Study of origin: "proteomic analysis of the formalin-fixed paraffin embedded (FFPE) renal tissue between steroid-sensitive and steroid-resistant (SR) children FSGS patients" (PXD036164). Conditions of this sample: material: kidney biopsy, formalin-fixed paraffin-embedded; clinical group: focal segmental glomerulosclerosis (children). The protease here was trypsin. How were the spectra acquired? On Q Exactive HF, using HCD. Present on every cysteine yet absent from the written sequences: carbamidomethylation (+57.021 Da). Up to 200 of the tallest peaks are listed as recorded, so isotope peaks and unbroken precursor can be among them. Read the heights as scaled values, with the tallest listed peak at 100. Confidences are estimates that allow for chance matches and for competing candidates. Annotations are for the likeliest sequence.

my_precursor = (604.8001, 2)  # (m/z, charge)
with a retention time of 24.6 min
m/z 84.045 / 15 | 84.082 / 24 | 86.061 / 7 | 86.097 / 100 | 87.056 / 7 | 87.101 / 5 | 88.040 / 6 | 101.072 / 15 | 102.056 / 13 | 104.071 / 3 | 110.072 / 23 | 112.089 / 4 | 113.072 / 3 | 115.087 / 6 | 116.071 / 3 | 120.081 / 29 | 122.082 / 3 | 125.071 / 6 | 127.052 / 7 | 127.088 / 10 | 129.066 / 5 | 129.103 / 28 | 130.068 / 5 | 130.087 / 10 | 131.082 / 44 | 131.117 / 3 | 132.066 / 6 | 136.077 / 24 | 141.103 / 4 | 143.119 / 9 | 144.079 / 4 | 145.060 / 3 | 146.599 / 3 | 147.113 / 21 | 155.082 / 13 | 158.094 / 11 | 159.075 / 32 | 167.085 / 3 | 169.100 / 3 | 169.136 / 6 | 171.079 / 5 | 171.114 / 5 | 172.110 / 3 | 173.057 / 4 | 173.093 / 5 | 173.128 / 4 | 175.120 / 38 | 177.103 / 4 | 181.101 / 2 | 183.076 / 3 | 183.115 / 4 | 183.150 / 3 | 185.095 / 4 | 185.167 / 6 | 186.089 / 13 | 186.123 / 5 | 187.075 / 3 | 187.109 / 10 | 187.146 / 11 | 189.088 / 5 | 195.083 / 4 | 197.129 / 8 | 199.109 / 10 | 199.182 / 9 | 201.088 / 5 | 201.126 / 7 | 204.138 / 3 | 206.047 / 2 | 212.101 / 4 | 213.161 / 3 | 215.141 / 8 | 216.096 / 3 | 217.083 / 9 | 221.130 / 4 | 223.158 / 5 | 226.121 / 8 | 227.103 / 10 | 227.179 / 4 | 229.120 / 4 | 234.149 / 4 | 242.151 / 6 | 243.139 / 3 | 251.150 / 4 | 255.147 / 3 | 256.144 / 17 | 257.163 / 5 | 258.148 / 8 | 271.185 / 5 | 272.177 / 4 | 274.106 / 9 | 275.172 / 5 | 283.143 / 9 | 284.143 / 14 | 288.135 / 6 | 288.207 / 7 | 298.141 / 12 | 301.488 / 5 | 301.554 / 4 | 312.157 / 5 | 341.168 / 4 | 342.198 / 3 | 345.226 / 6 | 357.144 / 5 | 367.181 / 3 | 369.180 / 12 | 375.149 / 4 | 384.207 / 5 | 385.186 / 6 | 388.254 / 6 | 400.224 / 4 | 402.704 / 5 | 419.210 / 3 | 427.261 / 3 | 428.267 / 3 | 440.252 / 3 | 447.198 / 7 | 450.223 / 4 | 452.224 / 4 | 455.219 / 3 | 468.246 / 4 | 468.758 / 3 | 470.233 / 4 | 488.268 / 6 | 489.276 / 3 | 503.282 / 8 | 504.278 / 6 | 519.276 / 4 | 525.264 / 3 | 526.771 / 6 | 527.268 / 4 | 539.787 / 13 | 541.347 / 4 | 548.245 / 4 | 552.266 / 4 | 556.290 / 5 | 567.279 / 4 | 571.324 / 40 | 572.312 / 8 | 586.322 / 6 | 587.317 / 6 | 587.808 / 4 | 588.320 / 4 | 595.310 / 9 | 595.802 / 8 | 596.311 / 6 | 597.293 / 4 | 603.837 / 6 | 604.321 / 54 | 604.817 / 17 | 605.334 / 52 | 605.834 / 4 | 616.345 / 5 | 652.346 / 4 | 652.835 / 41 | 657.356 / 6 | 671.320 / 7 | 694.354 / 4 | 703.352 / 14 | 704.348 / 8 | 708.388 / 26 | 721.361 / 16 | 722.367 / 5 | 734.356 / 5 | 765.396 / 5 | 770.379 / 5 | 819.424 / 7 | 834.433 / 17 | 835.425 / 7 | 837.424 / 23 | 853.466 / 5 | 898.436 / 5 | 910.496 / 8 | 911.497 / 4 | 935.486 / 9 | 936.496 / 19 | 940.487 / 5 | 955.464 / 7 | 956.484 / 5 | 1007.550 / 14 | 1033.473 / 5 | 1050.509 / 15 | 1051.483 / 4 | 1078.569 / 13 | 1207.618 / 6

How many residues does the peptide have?
Residue count: 10.

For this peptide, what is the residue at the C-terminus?
It is lysine (K).

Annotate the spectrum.
84.045 imm Q-NH3, 84.082 imm K-NH3, 86.097 imm L/I, 87.101 imm L/I isotope, 88.040 imm D, 101.072 imm Q, 129.103 y1-H2O, 130.087 y1-NH3, 131.082 a2, 147.113 y1, 159.075 b2, 257.163 y2-H2O, 258.148 y2-NH3, 274.106 b3, 275.172 y2, 357.144 b4-H2O, 375.149 b4, 388.254 y3, 468.246 y7++, 470.233 b5-H2O, 503.282 y4, 552.266 y9-H2O++, 703.352 y5-H2O, 721.361 y5, 722.367 y5 isotope, 834.433 y6, 935.486 y7, 1033.473 y8-NH3, 1050.509 y8

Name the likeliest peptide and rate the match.
SADTLW[+31.9898]DIQK, probability 0.90

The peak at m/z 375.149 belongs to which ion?
m/z 375.149 represents b4, namely the first 4 residues (SADT), charge 1+.

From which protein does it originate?
L-lactate dehydrogenase B chain (LDHB, P07195), residues 320 to 329.